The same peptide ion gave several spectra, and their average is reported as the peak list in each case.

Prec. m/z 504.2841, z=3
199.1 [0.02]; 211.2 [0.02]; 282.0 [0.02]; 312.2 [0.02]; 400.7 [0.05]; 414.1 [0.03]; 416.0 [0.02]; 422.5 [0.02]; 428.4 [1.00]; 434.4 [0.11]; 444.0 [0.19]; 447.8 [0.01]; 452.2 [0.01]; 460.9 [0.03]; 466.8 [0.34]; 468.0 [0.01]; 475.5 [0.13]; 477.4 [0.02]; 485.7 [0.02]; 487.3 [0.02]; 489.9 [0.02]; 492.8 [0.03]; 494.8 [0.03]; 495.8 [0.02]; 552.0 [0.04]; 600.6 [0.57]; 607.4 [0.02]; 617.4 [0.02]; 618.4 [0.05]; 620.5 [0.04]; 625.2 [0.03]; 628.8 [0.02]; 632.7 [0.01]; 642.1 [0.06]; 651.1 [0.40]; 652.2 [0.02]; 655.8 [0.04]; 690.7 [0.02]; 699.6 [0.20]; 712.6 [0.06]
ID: LPTPSELRPFPTR [confident, 99%]
PTMs: none
Bond coverage: 7 of 12
Source protein: Ribosome biogenesis protein erb1 (erb1, O74399)
Position in protein: 362-374
Taxon: Schizosaccharomyces pombe
Order not shown by the fragments: S5-E6, L7-R8, P9-P11, T12-R13
Peak assignments:
y10^2	600.6
y11^2	651.1
y12^3	466.8
y12^2	699.6
y7^2	444.0
y11^3	434.4
b11^2	618.4
y9^2	552.0
b6	625.2
b2	211.2
b3	312.2
y5	617.4

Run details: Sample source (organism): Schizosaccharomyces pombe. Tandem mass spectra were obtained by CID. The fragment scans are low resolution (about ±0.5 m/z).